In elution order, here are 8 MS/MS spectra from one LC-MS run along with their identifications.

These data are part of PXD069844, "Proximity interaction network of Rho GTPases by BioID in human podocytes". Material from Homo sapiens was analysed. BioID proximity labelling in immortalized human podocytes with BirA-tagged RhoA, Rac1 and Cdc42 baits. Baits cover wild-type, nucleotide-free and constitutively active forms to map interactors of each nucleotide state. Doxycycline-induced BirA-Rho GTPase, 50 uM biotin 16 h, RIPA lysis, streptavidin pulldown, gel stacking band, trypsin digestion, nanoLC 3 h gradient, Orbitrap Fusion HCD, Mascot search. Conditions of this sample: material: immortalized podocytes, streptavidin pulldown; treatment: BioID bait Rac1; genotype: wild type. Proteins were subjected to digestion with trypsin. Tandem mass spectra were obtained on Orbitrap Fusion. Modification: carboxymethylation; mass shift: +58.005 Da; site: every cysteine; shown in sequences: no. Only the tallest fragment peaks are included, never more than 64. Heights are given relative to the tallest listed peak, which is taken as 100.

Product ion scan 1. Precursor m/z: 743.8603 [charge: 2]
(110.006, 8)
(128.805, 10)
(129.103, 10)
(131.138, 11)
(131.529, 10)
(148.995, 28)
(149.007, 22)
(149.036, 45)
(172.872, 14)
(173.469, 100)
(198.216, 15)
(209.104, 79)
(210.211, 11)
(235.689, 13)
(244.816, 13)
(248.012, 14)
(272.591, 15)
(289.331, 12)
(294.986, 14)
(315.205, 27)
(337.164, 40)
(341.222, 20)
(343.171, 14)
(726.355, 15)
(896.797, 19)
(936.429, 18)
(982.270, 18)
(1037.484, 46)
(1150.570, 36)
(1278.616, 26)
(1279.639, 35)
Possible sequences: {"AHQITDESLESTR": "90%"}
Mods: none; Formula: C60H99N19O25; From protein: Synaptosomal-associated protein 23 (SNAP23, O00161); Species: Homo sapiens
Explained peaks: b2 = 209.104, b3 = 337.164, y8 = 936.429, y9 = 1037.484, y10 = 1150.570, y11 = 1278.616

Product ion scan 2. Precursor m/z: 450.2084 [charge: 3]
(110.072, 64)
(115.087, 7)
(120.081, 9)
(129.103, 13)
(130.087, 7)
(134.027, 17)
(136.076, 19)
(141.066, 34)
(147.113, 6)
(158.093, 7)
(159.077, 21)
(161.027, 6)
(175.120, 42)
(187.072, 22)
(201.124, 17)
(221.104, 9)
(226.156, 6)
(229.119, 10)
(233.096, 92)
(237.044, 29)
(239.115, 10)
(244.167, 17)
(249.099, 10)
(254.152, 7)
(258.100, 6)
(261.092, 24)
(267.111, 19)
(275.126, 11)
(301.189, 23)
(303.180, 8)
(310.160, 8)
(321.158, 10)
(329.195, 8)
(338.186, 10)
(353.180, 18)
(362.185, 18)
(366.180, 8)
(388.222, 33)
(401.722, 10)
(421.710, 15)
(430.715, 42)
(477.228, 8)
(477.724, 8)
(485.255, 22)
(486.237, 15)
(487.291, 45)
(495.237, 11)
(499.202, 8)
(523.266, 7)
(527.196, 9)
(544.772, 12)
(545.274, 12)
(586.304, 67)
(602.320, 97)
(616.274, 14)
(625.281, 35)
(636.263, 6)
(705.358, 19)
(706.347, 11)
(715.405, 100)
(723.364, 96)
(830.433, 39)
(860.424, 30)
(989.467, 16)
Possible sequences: {"VCVEHHTFYR": "99%"}
Mods: only the fixed ones; Formula: C60H85N17O17S; From protein: Band 4.1-like protein 2 (EPB41L2, O43491); Species: Homo sapiens
Explained peaks: immonium H = 110.072, immonium F = 120.081, immonium Y = 136.076, y1-NH3 = 158.093, y1 = 175.120, int(VE-CO) = 201.124, int(HT-H2O) = 221.104, int(VE) = 229.119, a2 = 233.096, int(HT) = 239.115, int(EH-H2O) = 249.099, b2 = 261.092, int(EH) = 267.111, int(HH) = 275.126, y2-NH3 = 321.158, y2 = 338.186, y5-H2O(2+) = 353.180, y5(2+) = 362.185, int(VEH) = 366.180, y6-H2O(2+) = 421.710, y6(2+) = 430.715, y3 = 485.255, y7(2+) = 495.237, int(CVEH) = 527.196, y8(2+) = 544.772, y8(2+) isotope = 545.274, y4 = 586.304, y9-H2O(2+) = 616.274, y9(2+) = 625.281, y5-H2O = 705.358, y5 = 723.364, y6 = 860.424, y7 = 989.467

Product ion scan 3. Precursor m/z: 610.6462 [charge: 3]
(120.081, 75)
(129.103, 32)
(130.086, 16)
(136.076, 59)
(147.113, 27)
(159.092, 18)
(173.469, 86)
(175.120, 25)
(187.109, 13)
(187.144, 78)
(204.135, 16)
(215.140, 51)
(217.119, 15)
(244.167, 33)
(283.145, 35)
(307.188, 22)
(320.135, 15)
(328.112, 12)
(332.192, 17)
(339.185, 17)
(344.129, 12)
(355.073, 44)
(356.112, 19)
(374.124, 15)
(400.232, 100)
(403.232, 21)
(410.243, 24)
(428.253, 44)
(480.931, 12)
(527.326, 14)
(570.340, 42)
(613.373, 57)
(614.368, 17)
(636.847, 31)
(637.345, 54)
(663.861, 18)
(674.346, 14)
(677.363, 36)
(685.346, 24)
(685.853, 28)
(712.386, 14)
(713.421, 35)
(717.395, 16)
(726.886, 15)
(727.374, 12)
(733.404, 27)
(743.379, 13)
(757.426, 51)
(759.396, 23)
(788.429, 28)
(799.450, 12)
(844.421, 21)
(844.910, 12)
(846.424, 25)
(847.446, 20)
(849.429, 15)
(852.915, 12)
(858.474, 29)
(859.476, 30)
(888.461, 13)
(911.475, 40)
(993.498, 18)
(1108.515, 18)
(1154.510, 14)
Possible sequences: {"TLLTGDGGGEATGSPLAQGK": "90%"}
Mods: none; Formula: C76H128N22O30; From protein: Myosin phosphatase Rho-interacting protein (MPRIP, Q6WCQ1); Species: Homo sapiens
Explained peaks: y1-H2O = 129.103, y1-NH3 = 130.086, y1 = 147.113, y2-NH3 = 187.109, a2 = 187.144, y2 = 204.135, b2 = 215.140, y6(2+) = 307.188, y3 = 332.192, y4 = 403.232, int(PLAQ) = 410.243, y6 = 613.373, y8 = 757.426, y9 = 858.474, y9 isotope = 859.476

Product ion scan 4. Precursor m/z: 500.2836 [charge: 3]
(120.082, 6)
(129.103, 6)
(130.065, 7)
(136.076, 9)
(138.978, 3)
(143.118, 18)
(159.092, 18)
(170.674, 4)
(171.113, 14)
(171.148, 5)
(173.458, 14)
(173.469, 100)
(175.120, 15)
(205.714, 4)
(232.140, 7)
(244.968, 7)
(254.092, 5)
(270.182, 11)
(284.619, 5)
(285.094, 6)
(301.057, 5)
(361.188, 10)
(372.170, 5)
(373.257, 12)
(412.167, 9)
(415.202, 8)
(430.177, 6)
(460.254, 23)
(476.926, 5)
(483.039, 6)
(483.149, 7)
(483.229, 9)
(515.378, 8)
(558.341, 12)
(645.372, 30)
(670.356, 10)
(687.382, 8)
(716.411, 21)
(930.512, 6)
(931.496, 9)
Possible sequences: {"AVVLWDVASGQVVR": "99%"}
Mods: none; Formula: C68H111N19O19; From protein: WD repeat domain-containing protein 83 (WDR83, Q9BRX9); Species: Homo sapiens
Explained peaks: a2 = 143.118, immonium W = 159.092, b2 = 171.113, y1 = 175.120, b3 = 270.182, y3 = 373.257, int(LWD) = 415.202, y5 = 558.341, y6 = 645.372, y7 = 716.411, y9 = 930.512

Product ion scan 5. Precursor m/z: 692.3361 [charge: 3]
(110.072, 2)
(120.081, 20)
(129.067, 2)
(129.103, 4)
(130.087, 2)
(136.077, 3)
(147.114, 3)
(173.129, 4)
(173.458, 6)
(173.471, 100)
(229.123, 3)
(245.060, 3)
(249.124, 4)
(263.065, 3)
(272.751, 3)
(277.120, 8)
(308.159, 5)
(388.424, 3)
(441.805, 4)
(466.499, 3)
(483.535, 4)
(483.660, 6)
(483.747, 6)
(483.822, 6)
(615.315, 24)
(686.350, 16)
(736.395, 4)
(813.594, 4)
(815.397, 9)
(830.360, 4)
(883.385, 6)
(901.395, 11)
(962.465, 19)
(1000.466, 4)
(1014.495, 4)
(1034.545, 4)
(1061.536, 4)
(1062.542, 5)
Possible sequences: {"AEDNADTLALVFEAPNQEK": "90%"}
Mods: none; Formula: C89H139N23O34; From protein: Proliferating cell nuclear antigen (PCNA, P12004); Species: Homo sapiens
Explained peaks: immonium F = 120.081, y1-H2O = 129.103, y1-NH3 = 130.087, y1 = 147.114, y5(2+) = 308.159, y5 = 615.315, y6 = 686.350, y7 = 815.397, b8 = 830.360, b9-H2O = 883.385, b9 = 901.395, y8 = 962.465, y9 = 1061.536, y9 isotope = 1062.542

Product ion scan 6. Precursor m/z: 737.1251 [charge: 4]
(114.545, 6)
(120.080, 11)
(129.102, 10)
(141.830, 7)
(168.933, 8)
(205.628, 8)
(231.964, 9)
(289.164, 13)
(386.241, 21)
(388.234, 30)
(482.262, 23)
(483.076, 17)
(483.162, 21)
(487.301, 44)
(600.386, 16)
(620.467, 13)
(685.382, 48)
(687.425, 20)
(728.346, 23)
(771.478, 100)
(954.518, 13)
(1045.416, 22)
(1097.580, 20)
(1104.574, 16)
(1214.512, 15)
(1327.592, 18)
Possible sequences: {"IDGPVISESTPIAETIM(ox)ASSNESLVVNR": "90%"}
Mods: oxidation on M17; Formula: C124H209N33O47S; From protein: Lamina-associated polypeptide 2, isoforms beta/gamma (TMPO, P42167); Species: Homo sapiens
Explained peaks: y2 = 289.164, y3 = 388.234, b5 = 482.262, y4 = 487.301, y5 = 600.386, y6 = 687.425, y10 = 1104.574

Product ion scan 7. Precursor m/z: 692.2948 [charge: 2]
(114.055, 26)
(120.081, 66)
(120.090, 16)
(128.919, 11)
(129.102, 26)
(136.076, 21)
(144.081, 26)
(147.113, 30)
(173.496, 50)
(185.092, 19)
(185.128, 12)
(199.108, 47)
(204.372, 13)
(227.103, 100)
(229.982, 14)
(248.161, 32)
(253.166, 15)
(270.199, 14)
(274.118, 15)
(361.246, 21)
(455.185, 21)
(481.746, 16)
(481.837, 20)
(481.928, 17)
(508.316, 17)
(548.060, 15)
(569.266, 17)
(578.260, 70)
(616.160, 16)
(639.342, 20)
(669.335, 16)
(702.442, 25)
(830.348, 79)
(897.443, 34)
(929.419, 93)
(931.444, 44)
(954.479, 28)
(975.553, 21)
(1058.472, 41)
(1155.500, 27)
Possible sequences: {"(ac)-ADPEVCCFITK": "99%"}
Mods: acetylation on the N-terminus; Formula: C59H90N12O22S2; From protein: Zinc finger CCCH-type antiviral protein 1 (ZC3HAV1, Q7Z2W4); Species: Homo sapiens
Explained peaks: b1 = 114.055, immonium F = 120.081, y1-H2O = 129.102, y1 = 147.113, int(PE-CO) = 199.108, int(PE) = 227.103, y2 = 248.161, y3 = 361.246, b4 = 455.185, y4 = 508.316, y9-H2O(2+) = 569.266, y9(2+) = 578.260, y5 = 669.335, y6 = 830.348, y7 = 929.419, y8 = 1058.472, y9 = 1155.500

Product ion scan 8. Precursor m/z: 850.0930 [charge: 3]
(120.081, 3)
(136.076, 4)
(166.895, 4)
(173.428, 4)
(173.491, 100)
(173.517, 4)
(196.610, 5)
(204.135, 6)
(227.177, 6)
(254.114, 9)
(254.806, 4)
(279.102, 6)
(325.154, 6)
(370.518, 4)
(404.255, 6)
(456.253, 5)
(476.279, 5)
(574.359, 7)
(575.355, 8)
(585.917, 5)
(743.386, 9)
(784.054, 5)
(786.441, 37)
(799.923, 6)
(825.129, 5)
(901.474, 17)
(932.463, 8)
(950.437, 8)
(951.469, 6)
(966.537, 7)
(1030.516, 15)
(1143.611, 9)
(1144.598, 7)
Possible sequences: {"YDLESASAILPSSAIEDPDLGSLGK": "90%"}
Mods: none; Formula: C111H178N26O42; From protein: Rab11 family-interacting protein 5 (RAB11FIP5, Q9BXF6); Species: Homo sapiens
Explained peaks: immonium Y = 136.076, y2 = 204.135, b2 = 279.102, y4 = 404.255, int(PSSAI) = 456.253, y6 = 574.359, y15(2+) = 743.386, y8 = 786.441, y16(2+) = 799.923, y9 = 901.474, b9-H2O = 932.463, b9 = 950.437, y10 = 1030.516, y11 = 1143.611